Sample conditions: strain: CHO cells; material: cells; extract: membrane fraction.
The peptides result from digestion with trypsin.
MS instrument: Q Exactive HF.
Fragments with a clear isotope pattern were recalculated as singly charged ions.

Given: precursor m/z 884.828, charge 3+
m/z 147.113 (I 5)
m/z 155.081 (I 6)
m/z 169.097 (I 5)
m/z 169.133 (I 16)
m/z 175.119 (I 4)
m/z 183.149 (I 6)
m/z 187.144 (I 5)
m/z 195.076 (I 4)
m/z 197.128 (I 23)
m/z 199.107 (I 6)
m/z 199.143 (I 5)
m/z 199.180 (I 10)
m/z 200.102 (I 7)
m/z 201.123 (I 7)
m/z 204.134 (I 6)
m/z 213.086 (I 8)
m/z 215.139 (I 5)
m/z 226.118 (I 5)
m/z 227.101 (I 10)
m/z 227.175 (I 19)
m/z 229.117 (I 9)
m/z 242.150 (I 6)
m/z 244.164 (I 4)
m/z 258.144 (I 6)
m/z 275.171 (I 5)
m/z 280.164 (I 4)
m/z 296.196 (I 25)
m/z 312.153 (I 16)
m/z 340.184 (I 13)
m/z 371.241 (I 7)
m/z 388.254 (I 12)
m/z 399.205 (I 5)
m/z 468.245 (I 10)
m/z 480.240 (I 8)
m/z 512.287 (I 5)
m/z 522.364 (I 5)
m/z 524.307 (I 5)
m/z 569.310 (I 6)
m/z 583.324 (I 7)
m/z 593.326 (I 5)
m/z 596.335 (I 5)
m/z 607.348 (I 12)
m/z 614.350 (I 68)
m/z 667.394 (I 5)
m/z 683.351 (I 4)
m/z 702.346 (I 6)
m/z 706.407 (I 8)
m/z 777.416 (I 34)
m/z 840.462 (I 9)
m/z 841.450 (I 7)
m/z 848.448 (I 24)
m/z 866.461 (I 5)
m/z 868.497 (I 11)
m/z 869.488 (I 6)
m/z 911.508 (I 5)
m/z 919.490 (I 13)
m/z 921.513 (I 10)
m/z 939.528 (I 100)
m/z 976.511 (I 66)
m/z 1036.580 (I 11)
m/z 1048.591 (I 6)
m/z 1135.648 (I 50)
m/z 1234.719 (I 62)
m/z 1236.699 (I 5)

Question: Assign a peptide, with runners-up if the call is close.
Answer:
  APPGFLGSLVPVVVETLGAAYPELQK, 99%

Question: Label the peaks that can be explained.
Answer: y(1) 147.113; y(2) 275.171; y(3) 388.254; y(5) 614.350; y(6) 777.416; y(7) 848.448; y(8) 919.490; y(9) 976.511; b(2) 169.097; b(6) 583.324; b(9) 840.462; b(10) 939.528; b(11) 1036.580; b(12) 1135.648; b(13) 1234.719; y(2)-NH3 258.144; y(5)-H2O 596.335; y(9)-NH3++ 480.240; b(10)-H2O 921.513; int. PG 155.081; int. VP-CO 169.133; int. TL-CO 187.144; int. VP 197.128; int. PE-CO 199.107; int. VV 199.143; int. GAA 200.102; int. SL 201.123; int. TL 215.139; int. PE 227.101; int. VE 229.117; int. LQ 242.150; int. VPV 296.196; int. PEL 340.184; int. PPGF 399.205; int. PELQ 468.245; int. PPGFL 512.287; int. PVVVE 524.307; int. PPGFLG 569.310

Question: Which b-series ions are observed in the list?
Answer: b2, b6, b9, b10, b11, b12 and b13.

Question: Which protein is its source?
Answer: Alanine--tRNA ligase (AARS, A0A8C2LLN4), residues 362 to 387; it is shared, with other genes numbering 1.

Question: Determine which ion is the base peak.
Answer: Ion: b(10). m/z: 939.528. Corresponds to the first 10 residues (APPGFLGSLV), charge 1+.